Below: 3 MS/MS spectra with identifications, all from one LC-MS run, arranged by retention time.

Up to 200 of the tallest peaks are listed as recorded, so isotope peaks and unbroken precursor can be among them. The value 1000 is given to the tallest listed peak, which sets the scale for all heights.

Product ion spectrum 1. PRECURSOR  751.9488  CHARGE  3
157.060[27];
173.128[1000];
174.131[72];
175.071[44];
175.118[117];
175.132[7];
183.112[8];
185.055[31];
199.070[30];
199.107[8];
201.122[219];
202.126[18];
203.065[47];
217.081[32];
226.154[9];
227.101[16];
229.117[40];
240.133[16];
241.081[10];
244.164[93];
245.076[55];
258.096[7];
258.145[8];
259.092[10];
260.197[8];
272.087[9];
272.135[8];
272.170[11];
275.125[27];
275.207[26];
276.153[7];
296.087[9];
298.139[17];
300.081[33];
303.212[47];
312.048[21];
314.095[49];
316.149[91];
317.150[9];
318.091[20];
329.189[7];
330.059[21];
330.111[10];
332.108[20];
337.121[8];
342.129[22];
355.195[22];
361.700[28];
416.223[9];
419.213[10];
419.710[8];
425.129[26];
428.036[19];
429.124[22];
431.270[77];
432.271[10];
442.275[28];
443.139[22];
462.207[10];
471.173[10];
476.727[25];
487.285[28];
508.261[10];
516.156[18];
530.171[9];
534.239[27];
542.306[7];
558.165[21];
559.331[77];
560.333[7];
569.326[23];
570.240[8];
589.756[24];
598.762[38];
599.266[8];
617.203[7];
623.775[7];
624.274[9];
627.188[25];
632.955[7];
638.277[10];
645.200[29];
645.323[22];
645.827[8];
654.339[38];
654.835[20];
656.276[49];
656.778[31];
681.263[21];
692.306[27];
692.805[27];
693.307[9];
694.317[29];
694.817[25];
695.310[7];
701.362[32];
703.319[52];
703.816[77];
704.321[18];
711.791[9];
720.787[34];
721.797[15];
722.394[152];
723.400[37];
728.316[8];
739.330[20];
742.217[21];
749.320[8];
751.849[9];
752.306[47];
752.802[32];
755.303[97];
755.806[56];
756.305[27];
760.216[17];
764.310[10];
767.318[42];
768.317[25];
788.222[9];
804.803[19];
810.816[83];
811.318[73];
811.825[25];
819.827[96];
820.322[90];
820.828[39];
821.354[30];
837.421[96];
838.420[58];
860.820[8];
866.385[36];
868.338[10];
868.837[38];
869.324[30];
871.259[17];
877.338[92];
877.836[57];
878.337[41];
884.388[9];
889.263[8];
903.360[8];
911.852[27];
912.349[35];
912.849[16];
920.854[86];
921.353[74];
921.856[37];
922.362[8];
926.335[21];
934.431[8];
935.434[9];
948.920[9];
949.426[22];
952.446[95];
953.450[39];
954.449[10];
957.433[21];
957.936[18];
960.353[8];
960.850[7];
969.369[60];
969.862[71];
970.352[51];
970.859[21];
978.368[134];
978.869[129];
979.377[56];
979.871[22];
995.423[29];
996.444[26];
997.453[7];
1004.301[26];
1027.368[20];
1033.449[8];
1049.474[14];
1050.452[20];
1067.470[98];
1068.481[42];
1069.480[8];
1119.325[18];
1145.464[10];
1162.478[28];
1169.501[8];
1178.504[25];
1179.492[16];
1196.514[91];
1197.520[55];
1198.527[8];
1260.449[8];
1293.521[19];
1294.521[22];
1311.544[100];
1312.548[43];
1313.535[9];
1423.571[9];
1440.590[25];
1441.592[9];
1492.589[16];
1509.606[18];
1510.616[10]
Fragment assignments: 175.118: y1 | 303.212: y2 | 431.270: y3 | 559.331: y4 | 722.394: y5 | 361.700: y5^2+ | 837.421: y6 | 419.213: y6^2+ | 952.446: y7 | 476.727: y7^2+ | 1067.470: y8 | 534.239: y8^2+ | 1196.514: y9 | 598.762: y9^2+ | 1311.544: y10 | 656.276: y10^2+ | 1440.590: y11 | 720.787: y11^2+ | 926.335: y14^2+ | 1027.368: y16^2+ | 201.122: b2 | 316.149: b3 | 542.306: y4-NH3 | 934.431: y7-H2O | 935.434: y7-NH3 | 1049.474: y8-H2O | 1050.452: y8-NH3 | 1178.504: y9-H2O | 1179.492: y9-NH3 | 589.756: y9-H2O^2+ | 1293.521: y10-H2O | 1294.521: y10-NH3 | 1423.571: y11-NH3 | 711.791: y11-H2O^2+ | 1509.606: y12-H3PO4 | 755.303: y12-H3PO4^2+ | 819.827: y13-H3PO4^2+ | 877.338: y14-H3PO4^2+ | 920.854: y15-H3PO4^2+ | 978.368: y16-H3PO4^2+ | 183.112: b2-H2O | 298.139: b3-H2O | 960.353: b9-H3PO4 | 173.128: a2 | 175.071: internal-DS-CO | 185.055: internal-DS-H2O | 203.065: internal-DS | 217.081: internal-DE-CO | 229.117: internal-LD | 245.076: internal-DE | 300.081: internal-DSD-H2O | 314.095: internal-SDE-H2O | 318.091: internal-DSD | 332.108: internal-SDE | 174.131: a2 isotope | 175.132: a2 2nd isotope | 202.126: b2 isotope | 317.150: b3 isotope | 419.710: y6^2+ isotope | 432.271: y3 isotope | 560.333: y4 isotope | 599.266: y9^2+ isotope | 656.778: y10^2+ isotope | 723.400: y5 isotope | 755.806: y12-H3PO4^2+ isotope | 756.305: y12-H3PO4^2+ 2nd isotope | 820.322: y13-H3PO4^2+ isotope | 820.828: y13-H3PO4^2+ 2nd isotope | 838.420: y6 isotope | 877.836: y14-H3PO4^2+ isotope | 878.337: y14-H3PO4^2+ 2nd isotope | 921.353: y15-H3PO4^2+ isotope | 921.856: y15-H3PO4^2+ 2nd isotope | 922.362: y15-H3PO4^2+ 3rd isotope | 953.450: y7 isotope | 954.449: y7 2nd isotope | 978.869: y16-H3PO4^2+ isotope | 979.377: y16-H3PO4^2+ 2nd isotope | 979.871: y16-H3PO4^2+ 3rd isotope | 1068.481: y8 isotope | 1069.480: y8 2nd isotope | 1197.520: y9 isotope | 1198.527: y9 2nd isotope | 1312.548: y10 isotope | 1441.592: y11 isotope | 1510.616: y12-H3PO4 isotope
Interpretation: SLDSDES[Phospho]EDEDDDYQQKR
ID confidence: high, 99%
Precursor mass error: +0.7 ppm | From protein: 28 kDa heat- and acid-stable phosphoprotein (Pdap1, Q62785) | Neutral mass: 2252.825 Da | Order not fixed by the main ion series: S1-L2, D5-S7

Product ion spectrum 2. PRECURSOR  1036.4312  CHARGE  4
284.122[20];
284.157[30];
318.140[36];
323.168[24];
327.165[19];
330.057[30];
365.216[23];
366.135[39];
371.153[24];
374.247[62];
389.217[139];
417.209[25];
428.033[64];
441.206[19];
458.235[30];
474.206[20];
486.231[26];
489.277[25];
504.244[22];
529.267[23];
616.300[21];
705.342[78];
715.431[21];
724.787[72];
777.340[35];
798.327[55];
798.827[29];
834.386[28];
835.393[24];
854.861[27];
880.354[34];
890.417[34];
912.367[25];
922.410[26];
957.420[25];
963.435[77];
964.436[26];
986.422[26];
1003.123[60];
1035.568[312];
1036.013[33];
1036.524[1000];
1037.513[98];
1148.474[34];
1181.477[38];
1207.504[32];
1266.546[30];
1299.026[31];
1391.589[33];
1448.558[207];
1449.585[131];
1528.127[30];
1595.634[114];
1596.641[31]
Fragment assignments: 374.247: y3 | 489.277: y4 | 705.342: y6 | 834.386: y7 | 963.435: y8 | 1207.504: y10 | 318.140: b3 | 417.209: b4 | 504.244: b5 | 890.417: b9 | 1448.558: y13-H3PO4 | 724.787: y13-H3PO4^2+ | 1595.634: y14-H3PO4 | 798.327: y14-H3PO4^2+ | 854.861: y15-H3PO4^2+ | 912.367: y16-H3PO4^2+ | 1391.589: y25-H3PO4^2+ | 486.231: b5-H2O | 389.217: a4 | 284.157: internal-PVS | 798.827: y14-H3PO4^2+ isotope | 835.393: y7 isotope | 964.436: y8 isotope | 1596.641: y14-H3PO4 isotope
Interpretation: YGPVSVADTTGSGAADAKDDDDIDLFGS[Phospho]DDEEESEDAKR
ID confidence: fairly high, 90%
Precursor mass error: +0.9 ppm | From protein: Elongation factor 1-beta (Eef1b2, A6IPG1) | Neutral mass: 4141.696 Da | Order not fixed by the main ion series: Y1-P3, V6-T9, T10-D29, D30-E31, S34-E35, A37-R39

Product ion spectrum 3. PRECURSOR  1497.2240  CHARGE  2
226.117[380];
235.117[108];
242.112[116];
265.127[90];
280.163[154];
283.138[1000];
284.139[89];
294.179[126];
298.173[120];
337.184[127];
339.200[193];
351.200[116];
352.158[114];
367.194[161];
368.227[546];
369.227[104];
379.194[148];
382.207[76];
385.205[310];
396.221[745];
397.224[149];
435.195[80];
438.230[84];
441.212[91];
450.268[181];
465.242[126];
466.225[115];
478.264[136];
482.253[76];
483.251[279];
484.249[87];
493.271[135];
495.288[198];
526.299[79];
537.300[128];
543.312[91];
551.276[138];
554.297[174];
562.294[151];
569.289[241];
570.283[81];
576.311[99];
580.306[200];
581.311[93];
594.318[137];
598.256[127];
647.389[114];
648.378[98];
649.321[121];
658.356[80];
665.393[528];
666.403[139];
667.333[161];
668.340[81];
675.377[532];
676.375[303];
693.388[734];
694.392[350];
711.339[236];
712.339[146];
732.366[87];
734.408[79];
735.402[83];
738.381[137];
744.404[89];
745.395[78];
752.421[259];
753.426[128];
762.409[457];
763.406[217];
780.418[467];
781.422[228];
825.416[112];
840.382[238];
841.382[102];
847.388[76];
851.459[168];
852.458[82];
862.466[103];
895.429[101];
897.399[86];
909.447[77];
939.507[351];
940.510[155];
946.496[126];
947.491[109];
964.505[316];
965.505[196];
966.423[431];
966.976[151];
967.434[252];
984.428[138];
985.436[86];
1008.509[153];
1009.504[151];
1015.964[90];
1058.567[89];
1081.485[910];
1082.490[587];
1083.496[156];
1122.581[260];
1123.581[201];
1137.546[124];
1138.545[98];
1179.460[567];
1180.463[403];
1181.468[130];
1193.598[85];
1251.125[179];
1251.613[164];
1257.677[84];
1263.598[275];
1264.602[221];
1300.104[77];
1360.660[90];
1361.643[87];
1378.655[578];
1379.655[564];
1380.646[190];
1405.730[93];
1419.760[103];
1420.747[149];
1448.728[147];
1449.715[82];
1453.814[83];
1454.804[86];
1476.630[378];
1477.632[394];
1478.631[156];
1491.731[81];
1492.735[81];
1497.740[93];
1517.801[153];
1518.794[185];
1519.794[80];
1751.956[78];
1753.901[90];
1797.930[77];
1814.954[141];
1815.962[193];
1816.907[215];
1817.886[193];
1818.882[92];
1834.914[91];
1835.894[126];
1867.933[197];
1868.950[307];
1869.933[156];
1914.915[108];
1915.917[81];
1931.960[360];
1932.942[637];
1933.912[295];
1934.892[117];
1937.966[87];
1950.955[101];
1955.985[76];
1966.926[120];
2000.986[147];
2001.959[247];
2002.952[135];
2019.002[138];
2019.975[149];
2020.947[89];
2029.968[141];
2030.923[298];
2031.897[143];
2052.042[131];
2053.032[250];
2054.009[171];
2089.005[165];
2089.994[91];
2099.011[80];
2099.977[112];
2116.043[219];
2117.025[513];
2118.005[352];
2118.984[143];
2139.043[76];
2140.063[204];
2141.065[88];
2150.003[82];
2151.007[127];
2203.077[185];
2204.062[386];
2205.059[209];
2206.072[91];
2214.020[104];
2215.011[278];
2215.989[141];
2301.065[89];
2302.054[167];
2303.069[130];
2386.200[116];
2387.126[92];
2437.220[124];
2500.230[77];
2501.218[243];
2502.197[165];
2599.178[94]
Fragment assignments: 1179.460: y10 | 1476.630: y13 | 2214.020: y20 | 283.138: b3 | 396.221: b4 | 493.271: b5 | 594.318: b6 | 693.388: b7 | 780.418: b8 | 964.505: b10 | 1257.677: b13 | 1517.801: b15 | 1814.954: b18 | 242.112: y3-H3PO4 | 984.428: y9-H3PO4 | 1081.485: y10-H3PO4 | 1378.655: y13-H3PO4 | 1491.731: y14-H3PO4 | 1931.960: y18-H3PO4 | 2116.043: y20-H3PO4 | 2150.003: y20-CH4SO | 2203.077: y21-H3PO4 | 2500.230: y24-H3PO4 | 265.127: b3-H2O | 379.194: b4-NH3 | 576.311: b6-H2O | 675.377: b7-H2O | 762.409: b8-H2O | 946.496: b10-H2O | 1797.930: b18-NH3 | 368.227: a4 | 665.393: a7 | 752.421: a8 | 280.163: internal-PTV-H2O | 294.179: internal-PPV | 298.173: internal-PTV | 339.200: internal-PQL | 385.205: internal-PTVS | 435.195: internal-PHAE | 441.212: internal-PPVM[Oxidation] | 478.264: internal-PSPPV | 482.253: internal-PTVSP | 537.300: internal-PQLPT | 554.297: internal-PPVM[Oxidation]I | 569.289: internal-PTVSPS | 598.256: internal-PHAEY | 711.339: internal-PHAEYI | 284.139: b3 isotope | 369.227: a4 isotope | 397.224: b4 isotope | 666.403: a7 isotope | 676.375: b7-H2O isotope | 694.392: b7 isotope | 712.339: internal-PHAEYI isotope | 753.426: a8 isotope | 763.406: b8-H2O isotope | 781.422: b8 isotope | 947.491: b10-H2O isotope | 965.505: b10 isotope | 985.436: y9-H3PO4 isotope | 1082.490: y10-H3PO4 isotope | 1083.496: y10-H3PO4 2nd isotope | 1180.463: y10 isotope | 1181.468: y10 2nd isotope | 1379.655: y13-H3PO4 isotope | 1477.632: y13 isotope | 1478.631: y13 2nd isotope | 1492.735: y14-H3PO4 isotope | 1518.794: b15 isotope | 1519.794: b15 2nd isotope | 1815.962: b18 isotope | 2151.007: y20-CH4SO isotope | 2204.062: y21-H3PO4 isotope | 2205.059: y21-H3PO4 2nd isotope | 2206.072: y21-H3PO4 3rd isotope
Interpretation: GPQLPTVSPSPPVM[Oxidation]IPTVPHAEYIEGS[Phospho]P
ID confidence: fairly high, 90%
Precursor mass error: +1.4 ppm | From protein: Microtubule-associated protein 6 (Map6, Q63560) | Neutral mass: 2992.433 Da | Order not fixed by the main ion series: G1-Q3, P9-S10, P11-V13, M14-I15, P16-V18, P19-P28

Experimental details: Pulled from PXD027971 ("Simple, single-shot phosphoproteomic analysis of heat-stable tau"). The study covers Macaca mulatta and Rattus norvegicus. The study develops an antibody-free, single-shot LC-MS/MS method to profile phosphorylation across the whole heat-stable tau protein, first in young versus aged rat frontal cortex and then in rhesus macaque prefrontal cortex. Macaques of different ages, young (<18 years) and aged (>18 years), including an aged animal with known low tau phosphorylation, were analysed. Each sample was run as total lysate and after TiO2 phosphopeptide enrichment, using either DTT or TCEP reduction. Peptides were generated by digestion with trypsin. Which instrument? Q Exactive.